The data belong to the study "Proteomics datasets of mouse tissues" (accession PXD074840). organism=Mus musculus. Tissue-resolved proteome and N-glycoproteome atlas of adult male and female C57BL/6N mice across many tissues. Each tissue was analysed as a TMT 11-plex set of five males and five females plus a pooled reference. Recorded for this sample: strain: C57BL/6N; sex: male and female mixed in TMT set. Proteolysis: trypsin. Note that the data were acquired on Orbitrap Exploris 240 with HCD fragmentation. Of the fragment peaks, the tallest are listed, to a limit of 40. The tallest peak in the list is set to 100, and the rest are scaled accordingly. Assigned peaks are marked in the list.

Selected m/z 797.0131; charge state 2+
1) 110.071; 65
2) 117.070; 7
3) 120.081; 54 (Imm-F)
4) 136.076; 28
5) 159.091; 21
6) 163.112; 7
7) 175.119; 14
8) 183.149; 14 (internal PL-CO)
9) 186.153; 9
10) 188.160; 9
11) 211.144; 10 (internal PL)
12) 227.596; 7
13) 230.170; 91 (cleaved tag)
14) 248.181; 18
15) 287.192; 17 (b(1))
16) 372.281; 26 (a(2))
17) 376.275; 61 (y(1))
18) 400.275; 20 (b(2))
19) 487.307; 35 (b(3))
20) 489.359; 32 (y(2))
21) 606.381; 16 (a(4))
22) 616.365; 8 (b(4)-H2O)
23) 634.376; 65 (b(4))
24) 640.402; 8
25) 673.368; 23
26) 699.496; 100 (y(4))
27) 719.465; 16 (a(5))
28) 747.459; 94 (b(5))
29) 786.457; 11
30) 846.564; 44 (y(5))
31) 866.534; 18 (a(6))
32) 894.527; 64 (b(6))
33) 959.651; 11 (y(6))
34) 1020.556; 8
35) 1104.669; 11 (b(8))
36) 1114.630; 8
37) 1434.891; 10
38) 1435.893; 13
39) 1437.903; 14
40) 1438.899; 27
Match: (tmt)-GLSFLFPLLK(tmt)
How sure: firm, 99%
Elemental formula: C74[13C]8H131N13[15N]2O16
Monoisotopic mass: 1592.0107 Da
Cleavages seen: 8 of 9
Observed mass: 1592.012 Da
Residues the ladder does not order: P7-L8